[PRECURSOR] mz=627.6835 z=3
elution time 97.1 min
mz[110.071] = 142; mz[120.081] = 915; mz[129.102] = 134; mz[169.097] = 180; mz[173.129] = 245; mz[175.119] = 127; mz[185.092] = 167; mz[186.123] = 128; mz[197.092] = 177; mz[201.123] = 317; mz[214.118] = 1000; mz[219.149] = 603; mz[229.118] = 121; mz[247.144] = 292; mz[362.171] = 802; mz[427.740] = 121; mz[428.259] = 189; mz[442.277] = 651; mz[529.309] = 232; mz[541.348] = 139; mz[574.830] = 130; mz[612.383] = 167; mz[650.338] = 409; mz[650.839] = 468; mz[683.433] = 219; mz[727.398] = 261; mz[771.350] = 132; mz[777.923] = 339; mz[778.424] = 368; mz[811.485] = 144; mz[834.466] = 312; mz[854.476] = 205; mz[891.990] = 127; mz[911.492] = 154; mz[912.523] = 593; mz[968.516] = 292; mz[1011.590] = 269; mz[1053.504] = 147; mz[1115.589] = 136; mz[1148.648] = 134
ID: VNLTSAFHVTQAAVPGLR - 99%
Modified residues: none; Mass error: +1.0 ppm; Explained intensity: 56%; Backbone bonds with an ion: 11 of 17; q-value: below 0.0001; Order not shown by the fragments: V1-N2, S5-F7, Q11-A12, P15-L17
Annotation:
| m/z | ion |
|---|---|
| 110.071 | Imm-H |
| 120.081 | Imm-F |
| 173.129 | int VT-CO |
| 175.119 | y1 |
| 186.123 | a2 |
| 197.092 | b2-NH3 |
| 201.123 | int VT |
| 214.118 | b2 |
| 442.277 | y4 |
| 541.348 | y5 |
| 574.830 | y11++ |
| 612.383 | y6 |
| 727.398 | y14++ |
| 777.923 | y15++ |
| 778.424 | y15++ isotope |
| 811.485 | y8 |
| 834.466 | y16++ |
| 912.523 | y9 |
| 1011.590 | y10 |
| 1148.648 | y11 |

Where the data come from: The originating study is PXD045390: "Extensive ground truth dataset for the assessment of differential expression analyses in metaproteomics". Proteins were cut into peptides with trypsin. Instrument: Orbitrap Exploris 480, HCD.